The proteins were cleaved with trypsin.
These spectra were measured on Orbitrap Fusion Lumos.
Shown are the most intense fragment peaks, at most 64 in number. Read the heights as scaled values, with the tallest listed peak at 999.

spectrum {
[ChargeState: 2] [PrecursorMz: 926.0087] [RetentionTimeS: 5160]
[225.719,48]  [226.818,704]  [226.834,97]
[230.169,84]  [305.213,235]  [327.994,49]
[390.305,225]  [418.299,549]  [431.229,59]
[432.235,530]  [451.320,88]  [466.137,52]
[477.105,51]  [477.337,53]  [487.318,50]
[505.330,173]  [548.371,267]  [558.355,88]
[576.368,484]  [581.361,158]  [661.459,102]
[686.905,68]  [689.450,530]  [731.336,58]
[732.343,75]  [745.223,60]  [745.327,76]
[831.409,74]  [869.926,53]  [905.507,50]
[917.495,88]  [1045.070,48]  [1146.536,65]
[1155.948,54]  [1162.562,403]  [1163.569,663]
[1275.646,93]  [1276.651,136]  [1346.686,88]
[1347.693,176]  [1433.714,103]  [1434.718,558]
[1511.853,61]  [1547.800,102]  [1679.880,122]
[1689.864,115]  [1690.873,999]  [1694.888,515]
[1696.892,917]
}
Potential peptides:
1. [+304.2071]-LSALPSFVQGDAWR [99%]
Molecular formula: C79[13C]7H132N20[15N]2O23 | Calculated monoisotopic mass: 1850.0011 Da | Precursor mass error: +0.9 ppm | Backbone bonds with an ion: 7 of 13 | Measured neutral mass: 1850.003 Da
Peak identities:
432.235  y3
732.343  y6
831.409  y7
1162.562  y10
1275.646  y11
1346.686  y12
1433.714  y13
418.299  b1
505.330  b2
576.368  b3
689.450  b4
487.318  b2-H2O
558.355  b3-H2O
390.305  a1
477.337  a2
548.371  a3
661.459  a4
917.495  precursor-NH3++
431.229  internal PSFV
305.213  cleaved tag
1276.651  y11 13C